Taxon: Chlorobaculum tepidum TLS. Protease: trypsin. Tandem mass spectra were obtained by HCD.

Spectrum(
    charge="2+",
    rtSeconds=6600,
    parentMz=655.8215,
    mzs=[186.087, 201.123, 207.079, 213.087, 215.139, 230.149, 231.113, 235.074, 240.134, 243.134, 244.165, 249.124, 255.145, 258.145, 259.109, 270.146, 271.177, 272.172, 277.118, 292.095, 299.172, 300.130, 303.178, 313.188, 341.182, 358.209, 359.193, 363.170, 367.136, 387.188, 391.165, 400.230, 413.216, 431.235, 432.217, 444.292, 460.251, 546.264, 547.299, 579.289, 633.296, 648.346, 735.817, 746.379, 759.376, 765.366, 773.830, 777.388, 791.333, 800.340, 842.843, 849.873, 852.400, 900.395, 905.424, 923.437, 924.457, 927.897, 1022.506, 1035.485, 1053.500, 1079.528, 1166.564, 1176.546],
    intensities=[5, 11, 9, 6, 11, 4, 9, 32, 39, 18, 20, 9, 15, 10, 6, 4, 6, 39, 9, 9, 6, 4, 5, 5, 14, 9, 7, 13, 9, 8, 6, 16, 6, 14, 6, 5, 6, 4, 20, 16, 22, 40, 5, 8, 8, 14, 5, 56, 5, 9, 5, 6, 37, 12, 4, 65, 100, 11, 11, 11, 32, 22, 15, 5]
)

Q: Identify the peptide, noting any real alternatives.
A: GSLEFETFQPR
Confidence: 99%

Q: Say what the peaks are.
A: y7 (924.457); y6 (777.388); y5 (648.346); y2 (272.172); b3-H2O (240.134); y8 (1053.500); y4 (547.299); internal LE (243.134); y3 (400.230); y2-NH3 (255.145); internal LE-CO (215.139); internal SL (201.123); y8-H2O (1035.485); b3 (258.145); internal TF-H2O (231.113); internal TF (249.124); internal EF (277.118); y6-H2O (759.376); b4 (387.188); a4 (359.193); internal EF-H2O (259.109); a3 (230.149)

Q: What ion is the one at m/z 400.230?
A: m/z 400.230 is due to y3, that is, the last 3 residues (QPR), charge 1+.

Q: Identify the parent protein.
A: Ribonuclease II family protein (CT1000, Q8KDP5), residues 217 to 227.

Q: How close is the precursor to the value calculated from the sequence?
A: Computed m/z 655.8224, giving -1.4 ppm error.

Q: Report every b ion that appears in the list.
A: b3 and b4.